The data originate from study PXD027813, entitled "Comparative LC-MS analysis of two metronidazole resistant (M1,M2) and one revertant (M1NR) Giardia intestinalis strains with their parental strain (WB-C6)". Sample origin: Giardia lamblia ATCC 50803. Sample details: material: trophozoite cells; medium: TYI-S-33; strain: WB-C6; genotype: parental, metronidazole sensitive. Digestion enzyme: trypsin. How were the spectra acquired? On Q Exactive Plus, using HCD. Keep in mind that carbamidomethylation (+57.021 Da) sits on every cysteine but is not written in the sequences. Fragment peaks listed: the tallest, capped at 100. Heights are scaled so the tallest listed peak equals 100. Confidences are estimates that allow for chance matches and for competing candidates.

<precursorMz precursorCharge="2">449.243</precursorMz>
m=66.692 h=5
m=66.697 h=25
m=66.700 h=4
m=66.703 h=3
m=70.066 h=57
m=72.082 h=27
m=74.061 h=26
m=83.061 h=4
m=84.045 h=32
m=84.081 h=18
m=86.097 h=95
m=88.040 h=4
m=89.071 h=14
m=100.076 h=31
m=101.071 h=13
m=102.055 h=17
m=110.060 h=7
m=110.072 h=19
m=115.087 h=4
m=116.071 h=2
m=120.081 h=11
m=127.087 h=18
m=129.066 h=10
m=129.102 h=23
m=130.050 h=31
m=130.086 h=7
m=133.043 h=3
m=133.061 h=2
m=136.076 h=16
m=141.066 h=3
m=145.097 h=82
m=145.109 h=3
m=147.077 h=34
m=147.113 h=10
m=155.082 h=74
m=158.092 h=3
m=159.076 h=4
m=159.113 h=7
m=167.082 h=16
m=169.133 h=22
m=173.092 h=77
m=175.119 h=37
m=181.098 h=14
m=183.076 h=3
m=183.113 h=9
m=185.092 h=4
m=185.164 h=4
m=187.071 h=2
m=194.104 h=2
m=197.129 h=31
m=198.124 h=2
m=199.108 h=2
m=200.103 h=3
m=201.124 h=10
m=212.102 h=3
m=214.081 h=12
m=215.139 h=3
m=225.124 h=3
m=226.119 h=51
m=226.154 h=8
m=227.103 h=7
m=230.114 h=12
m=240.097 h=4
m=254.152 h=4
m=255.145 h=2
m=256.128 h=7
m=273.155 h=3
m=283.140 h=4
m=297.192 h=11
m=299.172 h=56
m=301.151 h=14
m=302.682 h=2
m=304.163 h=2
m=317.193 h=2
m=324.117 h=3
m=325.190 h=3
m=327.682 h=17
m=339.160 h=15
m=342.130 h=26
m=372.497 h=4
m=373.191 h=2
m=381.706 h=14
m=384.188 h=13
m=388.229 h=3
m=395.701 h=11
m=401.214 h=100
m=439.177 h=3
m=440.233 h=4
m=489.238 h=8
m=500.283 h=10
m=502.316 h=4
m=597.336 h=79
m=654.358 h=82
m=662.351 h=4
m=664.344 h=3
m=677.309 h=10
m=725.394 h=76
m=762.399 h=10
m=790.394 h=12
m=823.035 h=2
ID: ATAGPVPER (near certain)
PTMs: none | Calculated monoisotopic mass: 896.4716 Da | Intensity explained: 61% | Backbone bonds with an ion: 7 of 8 | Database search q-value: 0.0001 | Order not shown by the fragments: A1-T2
What each peak is: imm P = 70.066 | imm V = 72.082 | imm T = 74.061 | imm E-H2O = 84.045 | internal-AG-CO = 101.071 | imm E = 102.055 | internal-AG = 129.066 | a2 = 145.097 | b2-H2O = 155.082 | y1-NH3 = 158.092 | internal-PV-CO = 169.133 | b2 = 173.092 | y1 = 175.119 | internal-PV = 197.129 | internal-PE-CO = 199.108 | internal-TAG-H2O = 212.102 | b3-H2O = 226.119 | internal-PE = 227.103 | internal-TAG = 230.114 | internal-GPV = 254.152 | a4 = 273.155 | b4-H2O = 283.140 | y5²⁺ = 299.172 | b4 = 301.151 | y2 = 304.163 | internal-AGPV = 325.190 | y6²⁺ = 327.682 | y3-NH3 = 384.188 | y3 = 401.214 | y4 = 500.283 | y5 = 597.336 | y6 = 654.358 | y7 = 725.394